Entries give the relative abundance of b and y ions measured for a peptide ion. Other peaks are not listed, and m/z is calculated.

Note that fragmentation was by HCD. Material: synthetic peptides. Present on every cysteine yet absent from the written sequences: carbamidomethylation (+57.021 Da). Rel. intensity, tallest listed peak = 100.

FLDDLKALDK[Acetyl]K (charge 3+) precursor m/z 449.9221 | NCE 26
147.113;5 (y(1)+)
261.160;100 (b(2)+)
317.218;33 (y(2)+)
372.734;4 (y(6)++)
376.187;3 (b(3)+)
429.276;23 (y(7)++)
432.245;7 (y(3)+)
486.790;9 (y(8)++)
491.214;5 (b(4)+)
544.303;80 (y(9)++)
545.329;9 (y(4)+)
600.845;54 (y(10)++)
616.366;29 (y(5)+)
744.461;8 (y(6)+)
857.545;2 (y(7)+)

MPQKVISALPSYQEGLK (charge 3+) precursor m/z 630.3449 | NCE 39
147.113;35 (y(1)+)
229.101;5 (b(2)+)
260.197;10 (y(2)+)
317.218;39 (y(3)+)
349.207;2 (b(6)++)
357.159;16 (b(3)+)
446.261;39 (y(4)+)
461.237;32 (y(8)++)
485.254;15 (b(4)+)
574.320;20 (y(5)+)
584.323;22 (b(5)+)
697.407;12 (b(6)+)
737.383;39 (y(6)+)
784.439;3 (b(7)+)
824.415;73 (y(7)+)
855.476;24 (b(8)+)
921.468;100 (y(8)+)
968.560;4 (b(9)+)
1034.552;3 (y(9)+)

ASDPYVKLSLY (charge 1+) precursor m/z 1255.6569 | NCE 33
182.081;1 (y(1)+)
274.103;7 (b(3)+)
295.165;2 (y(2)+)
371.156;21 (b(4)+)
382.197;2 (y(3)+)
495.281;1 (y(4)+)
534.219;55 (b(5)+)
623.376;59 (y(5)+)
633.288;100 (b(6)+)
722.445;13 (y(6)+)
761.383;7 (b(7)+)
874.467;64 (b(8)+)
961.499;32 (b(9)+)
982.561;25 (y(8)+)
1074.583;12 (b(10)+)

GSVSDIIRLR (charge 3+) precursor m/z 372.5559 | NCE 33
145.061;6 (b(2)+)
175.119;24 (y(1)+)
279.198;2 (y(4)++)
288.203;6 (y(2)+)
335.740;47 (y(5)++)
393.253;10 (y(6)++)
436.769;100 (y(7)++)
444.304;2 (y(3)+)
486.303;37 (y(8)++)
529.819;1 (y(9)++)
557.388;3 (y(4)+)
785.499;2 (y(6)+)
872.531;3 (y(7)+)